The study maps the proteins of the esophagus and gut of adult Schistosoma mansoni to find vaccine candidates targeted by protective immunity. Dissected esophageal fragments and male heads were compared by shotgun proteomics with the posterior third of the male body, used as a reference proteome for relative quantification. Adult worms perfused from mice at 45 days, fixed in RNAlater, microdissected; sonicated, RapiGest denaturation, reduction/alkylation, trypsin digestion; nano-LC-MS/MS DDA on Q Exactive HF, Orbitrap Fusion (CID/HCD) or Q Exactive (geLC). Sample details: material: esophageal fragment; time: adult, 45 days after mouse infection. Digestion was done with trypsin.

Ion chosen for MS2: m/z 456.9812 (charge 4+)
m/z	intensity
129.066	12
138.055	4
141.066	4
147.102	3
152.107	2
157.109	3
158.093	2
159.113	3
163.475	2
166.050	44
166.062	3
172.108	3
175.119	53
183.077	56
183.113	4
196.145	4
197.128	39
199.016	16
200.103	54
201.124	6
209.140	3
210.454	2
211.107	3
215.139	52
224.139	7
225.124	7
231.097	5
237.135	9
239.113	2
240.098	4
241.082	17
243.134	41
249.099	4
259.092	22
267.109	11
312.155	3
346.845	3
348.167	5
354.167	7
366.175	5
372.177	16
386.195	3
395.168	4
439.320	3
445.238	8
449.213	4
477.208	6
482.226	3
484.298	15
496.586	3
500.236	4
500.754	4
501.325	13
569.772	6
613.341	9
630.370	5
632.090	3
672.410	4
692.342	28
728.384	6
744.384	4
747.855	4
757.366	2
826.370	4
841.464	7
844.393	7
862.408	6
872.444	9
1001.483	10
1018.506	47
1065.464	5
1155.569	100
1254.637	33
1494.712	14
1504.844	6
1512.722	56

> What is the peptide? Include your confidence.
- AQLEEVHEQMEGLRR: 0.99

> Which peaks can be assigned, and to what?
157.11 is y1-H2O | 158.09 is y1-NH3 | 172.11 is a2 | 175.12 is y1 | 183.08 is b2-NH3 | 200.10 is b2 | 209.14 is int(VH-CO) | 215.14 is int(LE-CO) | 225.12 is int(LE-H2O) | 231.10 is int(EE-CO) | 237.14 is int(VH) | 239.11 is int(HE-CO) | 241.08 is int(EE-H2O) | 243.13 is int(LE) | 249.10 is int(HE-H2O) | 259.09 is int(EE) | 267.11 is int(HE) | 348.17 is int(EVH-H2O) | 354.17 is int(LEE-H2O) | 366.18 is int(EVH) | 372.18 is int(LEE) | 395.17 is int(HEQ) | 445.24 is y7++ | 484.30 is y4-NH3 | 500.24 is int(QLEE) | 500.75 is y8-H2O++ | 501.33 is y4 | 569.77 is y9-NH3++ | 613.34 is y5-NH3 | 630.37 is y5 | 692.34 is y11++ | 744.38 is y6-NH3 | 747.86 is b13++ | 872.44 is y7-NH3 | 1001.48 is y8-NH3 | 1018.51 is y8 | 1155.57 is y9 | 1254.64 is y10 | 1512.72 is y12

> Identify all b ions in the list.
b2 and b13.

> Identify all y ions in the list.
y1, y4, y5, y7, y8, y9, y10, y11 and y12.